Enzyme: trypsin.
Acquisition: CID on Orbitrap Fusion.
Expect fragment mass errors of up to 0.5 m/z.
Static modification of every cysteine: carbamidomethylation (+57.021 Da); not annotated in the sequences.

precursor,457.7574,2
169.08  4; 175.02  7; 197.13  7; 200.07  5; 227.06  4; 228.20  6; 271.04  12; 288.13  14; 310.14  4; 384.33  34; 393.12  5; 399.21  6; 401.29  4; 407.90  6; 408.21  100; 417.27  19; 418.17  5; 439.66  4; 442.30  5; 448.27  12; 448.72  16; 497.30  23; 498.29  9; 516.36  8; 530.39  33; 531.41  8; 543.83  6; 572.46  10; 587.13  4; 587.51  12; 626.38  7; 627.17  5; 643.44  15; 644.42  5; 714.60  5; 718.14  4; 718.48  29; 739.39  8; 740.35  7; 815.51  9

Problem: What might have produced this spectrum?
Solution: VPMADLLR [high]

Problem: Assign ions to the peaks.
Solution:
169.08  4 [a2]; 175.02  7 [y1]; 197.13  7 [b2]; 200.07  5 [?]; 227.06  4 [?]; 228.20  6 [?]; 271.04  12 [y2-NH3]; 288.13  14 [y2]; 310.14  4 [b3-H2O]; 384.33  34 [y3-NH3]; 393.12  5 [?]; 399.21  6 [b4]; 401.29  4 [y3]; 407.90  6 [?]; 408.21  100 [y7++]; 417.27  19 [?]; 418.17  5 [?]; 439.66  4 [?]; 442.30  5 [?]; 448.27  12 [?]; 448.72  16 [prec-H2O++]; 497.30  23 [?]; 498.29  9 [?]; 516.36  8 [y4]; 530.39  33 [?]; 531.41  8 [?]; 543.83  6 [?]; 572.46  10 [?]; 587.13  4 [?]; 587.51  12 [y5]; 626.38  7 [?]; 627.17  5 [?]; 643.44  15 [?]; 644.42  5 [?]; 714.60  5 [?]; 718.14  4 [?]; 718.48  29 [y6]; 739.39  8 [?]; 740.35  7 [?]; 815.51  9 [y7]

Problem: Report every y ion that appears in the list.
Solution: y1, y2, y3, y4, y5, y6 and y7.

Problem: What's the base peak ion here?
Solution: The ion observed at m/z 408.21 is y7++. It represents the last 7 residues (PMADLLR), charge 2+.